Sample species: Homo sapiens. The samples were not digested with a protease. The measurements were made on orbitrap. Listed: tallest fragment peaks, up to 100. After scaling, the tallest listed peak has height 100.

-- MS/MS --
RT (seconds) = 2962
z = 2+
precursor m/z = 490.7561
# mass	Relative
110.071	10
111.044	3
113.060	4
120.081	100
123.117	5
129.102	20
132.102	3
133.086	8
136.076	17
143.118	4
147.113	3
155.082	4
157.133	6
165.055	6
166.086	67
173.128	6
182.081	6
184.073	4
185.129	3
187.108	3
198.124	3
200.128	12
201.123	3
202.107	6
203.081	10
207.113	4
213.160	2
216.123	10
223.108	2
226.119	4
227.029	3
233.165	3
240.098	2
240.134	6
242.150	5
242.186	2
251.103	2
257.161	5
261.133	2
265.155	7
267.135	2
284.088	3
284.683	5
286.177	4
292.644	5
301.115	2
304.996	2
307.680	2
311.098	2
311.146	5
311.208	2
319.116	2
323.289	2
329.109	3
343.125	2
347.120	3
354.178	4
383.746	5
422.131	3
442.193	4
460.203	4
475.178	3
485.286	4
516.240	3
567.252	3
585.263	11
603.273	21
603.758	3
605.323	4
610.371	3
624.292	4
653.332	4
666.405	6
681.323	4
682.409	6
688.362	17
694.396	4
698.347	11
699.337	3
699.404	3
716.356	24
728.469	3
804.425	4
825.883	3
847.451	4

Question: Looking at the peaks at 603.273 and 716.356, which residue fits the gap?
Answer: The separation is 113.083, consistent with leucine or isoleucine (L/I) at residue mass 113.084.

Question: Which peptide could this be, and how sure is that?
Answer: KQGDSSLVF
Confidence in the match: very strong
Also possible: nothing close

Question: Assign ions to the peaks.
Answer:
imm(F) 120.08
y1 166.09
b7 716.36
b6 603.27
a7 688.36
b7-H2O 698.35
b6-H2O 585.26
y2 265.16
b2-NH3 240.13
int. SL-CO 173.13
b2 257.16
int. SL 201.12
b7-NH3 699.34
b5 516.24
int. GDSS 347.12
int. QGD 301.12
int. LV 213.16

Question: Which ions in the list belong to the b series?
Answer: b2, b5, b6 and b7.